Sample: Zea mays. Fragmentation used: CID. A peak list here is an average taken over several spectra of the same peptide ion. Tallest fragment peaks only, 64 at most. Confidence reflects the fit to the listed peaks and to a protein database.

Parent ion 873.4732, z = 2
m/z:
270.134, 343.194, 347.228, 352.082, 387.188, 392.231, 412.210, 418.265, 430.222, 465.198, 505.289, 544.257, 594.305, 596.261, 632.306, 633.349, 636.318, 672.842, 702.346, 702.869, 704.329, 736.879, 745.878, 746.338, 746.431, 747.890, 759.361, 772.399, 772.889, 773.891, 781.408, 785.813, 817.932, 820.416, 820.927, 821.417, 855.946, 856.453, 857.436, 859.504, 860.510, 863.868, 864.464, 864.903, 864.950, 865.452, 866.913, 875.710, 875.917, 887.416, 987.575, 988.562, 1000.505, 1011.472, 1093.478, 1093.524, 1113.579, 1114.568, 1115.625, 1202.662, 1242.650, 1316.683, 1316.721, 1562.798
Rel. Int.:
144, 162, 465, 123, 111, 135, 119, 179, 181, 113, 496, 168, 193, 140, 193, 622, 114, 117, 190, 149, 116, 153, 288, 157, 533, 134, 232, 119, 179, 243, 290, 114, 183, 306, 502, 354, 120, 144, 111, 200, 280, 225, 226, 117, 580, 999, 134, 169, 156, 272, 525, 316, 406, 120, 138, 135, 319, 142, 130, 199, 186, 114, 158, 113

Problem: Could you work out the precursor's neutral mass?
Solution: 1744.932 Da, found by subtracting 1.00728 from the m/z and multiplying the difference by 2.

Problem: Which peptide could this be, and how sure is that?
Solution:
#1 IAASSNSQQILQSALSK - 0.99

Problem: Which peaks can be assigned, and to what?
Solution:
* 343.194 = b4
* 347.228 = y3
* 412.210 = b5-H2O
* 418.265 = y4
* 430.222 = b5
* 505.289 = y5
* 544.257 = b6
* 633.349 = y6
* 702.346 = y13 2+
* 736.879 = y14-H2O 2+
* 745.878 = y14 2+
* 746.431 = y7
* 759.361 = b8
* 772.399 = y15-H2O 2+
* 772.889 = y15-NH3 2+
* 781.408 = y15 2+
* 859.504 = y8
* 864.464 = p-H2O 2+
* 864.950 = p-NH3 2+
* 865.452 = p-NH3 2+ M+1
* 887.416 = b9
* 987.575 = y9
* 988.562 = y9 M+1
* 1000.505 = b10
* 1113.579 = b11
* 1114.568 = b11 M+1
* 1115.625 = y10
* 1202.662 = y11
* 1316.721 = y12

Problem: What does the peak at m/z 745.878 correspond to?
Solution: The ion y14 2+ accounts for m/z 745.878: the last 14 residues (SSNSQQILQSALSK), charge 2+.

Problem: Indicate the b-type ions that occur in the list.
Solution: b4, b5, b6, b8, b9, b10 and b11.

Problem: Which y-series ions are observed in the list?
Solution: y3, y4, y5, y6, y7, y8, y9, y10, y11, y12, y13, y14 and y15.